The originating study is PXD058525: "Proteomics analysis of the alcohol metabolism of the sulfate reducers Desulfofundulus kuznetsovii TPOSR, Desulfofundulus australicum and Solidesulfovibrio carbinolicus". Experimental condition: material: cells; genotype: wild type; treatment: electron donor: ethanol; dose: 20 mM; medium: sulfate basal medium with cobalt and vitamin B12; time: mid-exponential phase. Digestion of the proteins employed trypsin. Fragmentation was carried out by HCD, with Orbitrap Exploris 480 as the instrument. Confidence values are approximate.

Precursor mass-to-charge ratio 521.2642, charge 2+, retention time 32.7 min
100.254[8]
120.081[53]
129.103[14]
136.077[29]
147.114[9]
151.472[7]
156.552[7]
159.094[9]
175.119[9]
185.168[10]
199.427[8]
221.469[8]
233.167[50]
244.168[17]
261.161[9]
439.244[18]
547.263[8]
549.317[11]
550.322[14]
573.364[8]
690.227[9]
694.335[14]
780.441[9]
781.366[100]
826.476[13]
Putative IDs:
* FISFGWER (strong)
Formula: C51H68N12O12; Share of listed intensity explained: 56%; Bond coverage: 4 of 7; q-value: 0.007; From protein: histidine kinase (C3Y92_14775, A0A4P6I3F7); Protein positions: 392-399; Precursor neutral mass: 1040.514 Da
Fragment assignments: 120.081: imm(F) | 159.094: imm(W) | 175.119: y1 | 233.167: a2 | 261.161: b2 | 547.263: y4 | 694.335: y5 | 781.366: y6